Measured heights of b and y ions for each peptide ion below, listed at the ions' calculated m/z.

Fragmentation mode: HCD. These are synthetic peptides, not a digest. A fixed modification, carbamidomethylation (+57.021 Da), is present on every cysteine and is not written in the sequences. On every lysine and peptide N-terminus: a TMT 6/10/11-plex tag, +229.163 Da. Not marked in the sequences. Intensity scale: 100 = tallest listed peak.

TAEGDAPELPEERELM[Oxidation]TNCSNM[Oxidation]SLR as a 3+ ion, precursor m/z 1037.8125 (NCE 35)
175.12	20	y1
288.20	3	y2
331.22	20	b1
375.24	7	y3
402.26	13	b2
531.30	23	b3
703.35	100	b5
774.38	43	b6
812.90	7	b13^2
877.43	10	b14^2
886.89	7	y14^2
933.97	10	b15^2
997.42	7	y8
1000.48	47	b8
1056.48	3	y17^2
1113.56	30	b9
1205.05	7	y20^2
1339.66	10	b11
1468.70	3	b12

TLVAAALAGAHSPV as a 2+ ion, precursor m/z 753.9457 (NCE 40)
215.14	30	y2
302.17	8	y3
331.22	20	b1
439.23	3	y4
444.30	29	b2
543.37	37	b3
603.36	4	b11^2
614.41	41	b4
646.88	4	b12^2
685.44	56	b5
756.48	100	b6
869.57	35	b7
940.60	21	b8
997.62	32	b9
1068.66	18	b10

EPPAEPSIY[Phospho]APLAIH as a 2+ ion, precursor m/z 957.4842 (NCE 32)
156.08	100	y1
269.16	35	y2
340.20	29	y3
359.21	64	b1
453.28	1	y4
456.27	6	b2
550.33	24	y5
621.37	4	y6
624.36	12	b4
753.40	68	b5
778.38	19	y14^2
850.45	2	b6
864.40	4	y7
937.48	10	b7
977.49	2	y8
1050.57	11	b8
1161.57	13	y10
1293.60	10	b9
1361.65	3	y12
1364.63	30	b10
1555.76	11	y14
1574.77	6	b12
1645.81	9	b13
1758.89	10	b14

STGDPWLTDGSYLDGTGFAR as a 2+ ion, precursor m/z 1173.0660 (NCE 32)
175.12	4	y1
317.20	5	b1
418.25	3	b2
450.25	2	y4
475.27	3	b3
590.30	100	b4
608.32	43	y6
687.35	1	b5
723.34	2	y7
873.43	5	b6
986.51	4	b7
1087.56	2	b8
1143.54	18	y11
1202.59	8	b9
1258.57	2	y12
1259.61	1	b10
1359.62	3	y13
1472.70	1	y14
1737.82	2	b14
1755.83	8	y16

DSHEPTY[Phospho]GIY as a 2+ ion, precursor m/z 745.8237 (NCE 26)
182.08	2	y1
295.17	2	y2
345.20	3	b1
398.20	1	b5^2
448.72	5	b6^2
569.29	6	b3
570.23	23	b7^2
598.74	100	b8^2
655.29	63	b9^2
698.33	24	b4
793.32	13	y6
896.43	2	b6
922.36	2	y7
1146.45	1	y9
1196.48	2	b8

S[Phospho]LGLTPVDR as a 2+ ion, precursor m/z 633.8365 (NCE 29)
175.12	100	y1
290.15	7	y2
397.17	36	b1
486.27	48	y4
510.25	4	b2
567.27	6	b3
587.31	30	y5
680.36	22	b4
700.40	7	y6
757.42	29	y7
781.41	9	b5
870.50	32	y8
977.53	5	b7
1092.55	21	b8

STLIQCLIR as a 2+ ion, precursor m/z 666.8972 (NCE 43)
175.12	85	y1
288.20	11	y2
317.20	25	b1
401.29	11	y3
418.25	37	b2
531.33	100	b3
561.32	10	y4
644.42	81	b4
689.38	14	y5
772.48	52	b5
802.46	13	y6
915.54	13	y7
932.51	28	b6
1016.59	14	y8
1045.59	7	b7

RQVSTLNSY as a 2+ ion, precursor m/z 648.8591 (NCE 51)
182.08	100	y1
269.11	27	y2
350.72	37	b4^2
386.27	100	b1
401.24	17	b5^2
457.78	5	b6^2
514.33	20	b2
514.81	7	b7^2
613.40	12	b3
700.43	22	b4
801.48	20	b5

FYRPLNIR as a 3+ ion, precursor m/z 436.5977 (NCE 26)
175.12	43	y1
288.20	7	y2
306.70	30	y5^2
348.71	96	b3^2
377.24	19	b1
397.23	2	b4^2
402.25	27	y3
453.77	8	b5^2
466.28	7	y7^2
510.80	62	b6^2
515.33	14	y4
540.30	33	b2
567.34	49	b7^2
612.38	100	y5
1020.58	2	b6